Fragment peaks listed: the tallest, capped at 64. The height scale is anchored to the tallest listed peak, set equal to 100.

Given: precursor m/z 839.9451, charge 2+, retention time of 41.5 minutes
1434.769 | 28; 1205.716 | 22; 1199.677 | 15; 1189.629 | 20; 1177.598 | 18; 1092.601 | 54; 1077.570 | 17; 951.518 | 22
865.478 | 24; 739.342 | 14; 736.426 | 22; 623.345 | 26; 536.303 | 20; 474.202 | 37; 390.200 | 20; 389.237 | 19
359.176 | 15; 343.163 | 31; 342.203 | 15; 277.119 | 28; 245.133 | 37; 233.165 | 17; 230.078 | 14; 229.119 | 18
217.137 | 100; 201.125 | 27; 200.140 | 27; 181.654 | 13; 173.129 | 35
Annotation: 389.237 is y(3)+, 536.303 is y(4)+, 623.345 is y(5)+, 736.426 is y(6)+, 865.478 is y(7)+, 1092.601 is y(9)+, 1434.769 is y(12)+, 245.133 is b(2)+, 359.176 is b(3)+, 474.202 is b(4)+, 217.137 is a(2)+, 173.129 is int. LS-CO, 201.125 is int. LS, 229.119 is int. DI, 230.078 is int. ND, 343.163 is int. IND
Potential peptides:
* MINDINIELSFLEK 99%
PTMs: none | Share of listed intensity explained: 67% | Cleavages seen: 9 of 13 | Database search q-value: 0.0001 | Precursor neutral mass: 1677.876 Da | Order not shown by the fragments: M1-I2, N6-I7, L12-K14

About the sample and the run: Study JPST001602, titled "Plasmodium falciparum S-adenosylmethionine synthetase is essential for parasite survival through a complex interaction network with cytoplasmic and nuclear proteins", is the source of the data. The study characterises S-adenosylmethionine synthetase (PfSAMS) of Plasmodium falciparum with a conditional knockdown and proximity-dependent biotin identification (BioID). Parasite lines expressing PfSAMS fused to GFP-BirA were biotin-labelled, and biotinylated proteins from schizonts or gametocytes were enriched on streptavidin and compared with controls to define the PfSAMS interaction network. Recorded for this sample: organism: Plasmodium falciparum; strain: NF54; extract: streptavidin pull-down of biotinylated proteins; method: nanoLC-MS/MS Orbitrap Exploris 480 DDA positive mode. Proteolysis: trypsin. The experiment used HCD for fragmentation.